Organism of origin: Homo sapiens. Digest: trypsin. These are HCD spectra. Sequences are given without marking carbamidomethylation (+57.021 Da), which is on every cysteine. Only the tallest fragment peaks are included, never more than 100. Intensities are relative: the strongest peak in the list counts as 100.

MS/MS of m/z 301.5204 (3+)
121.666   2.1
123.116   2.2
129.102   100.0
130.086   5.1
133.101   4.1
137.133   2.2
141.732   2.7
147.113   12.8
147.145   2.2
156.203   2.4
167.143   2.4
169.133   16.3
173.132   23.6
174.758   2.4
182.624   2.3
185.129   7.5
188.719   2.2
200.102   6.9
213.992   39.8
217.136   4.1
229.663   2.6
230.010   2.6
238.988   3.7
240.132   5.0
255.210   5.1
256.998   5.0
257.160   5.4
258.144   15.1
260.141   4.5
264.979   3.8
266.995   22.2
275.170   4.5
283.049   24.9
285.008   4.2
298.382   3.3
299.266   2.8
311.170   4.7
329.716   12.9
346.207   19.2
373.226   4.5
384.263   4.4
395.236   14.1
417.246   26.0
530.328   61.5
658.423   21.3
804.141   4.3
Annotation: 129.102 y(1)-H2O; 530.328 y(5); 417.246 y(4); 658.423 y(6); 346.207 y(3); 258.144 y(2)-NH3; 395.236 y(7)^2; 329.716 y(6)^2; 147.113 y(1); 257.160 y(2)-H2O; 130.086 y(1)-NH3; 373.226 b(3); 275.170 y(2); 384.263 internal KLAA; 217.136 a(2)
Peptide matches: {"LMKLAAQK": "confident"}
PTMs: none; Precursor mass error: -2.8 ppm; Explained intensity: 59%; Cleavages seen: 7 of 7; Protein's organism: Homo sapiens; Neutral mass: 901.539 Da; Residues whose order the peaks leave open: none